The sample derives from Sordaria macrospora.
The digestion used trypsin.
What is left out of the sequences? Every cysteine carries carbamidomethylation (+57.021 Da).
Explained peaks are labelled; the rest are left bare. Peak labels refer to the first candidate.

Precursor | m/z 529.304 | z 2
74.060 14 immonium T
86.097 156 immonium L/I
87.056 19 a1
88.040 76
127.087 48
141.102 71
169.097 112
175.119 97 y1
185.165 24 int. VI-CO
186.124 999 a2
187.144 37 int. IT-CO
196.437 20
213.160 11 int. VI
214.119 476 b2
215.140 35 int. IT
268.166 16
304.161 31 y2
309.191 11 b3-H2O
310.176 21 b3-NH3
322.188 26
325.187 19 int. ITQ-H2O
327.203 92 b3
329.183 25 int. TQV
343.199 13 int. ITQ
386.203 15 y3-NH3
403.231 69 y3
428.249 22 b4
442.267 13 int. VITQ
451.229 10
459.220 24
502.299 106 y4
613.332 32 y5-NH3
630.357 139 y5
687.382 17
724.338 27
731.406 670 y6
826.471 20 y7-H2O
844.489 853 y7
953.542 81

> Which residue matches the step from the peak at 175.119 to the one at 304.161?
They sit 129.042 apart, and that matches glutamate (E) (residue mass 129.043).

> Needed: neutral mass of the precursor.
Multiplying (m/z − 1.00728) by 2 gives a neutral mass of 1056.593 Da.

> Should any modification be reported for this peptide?
No modifications to list.

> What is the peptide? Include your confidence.
NVITQVVER (confident)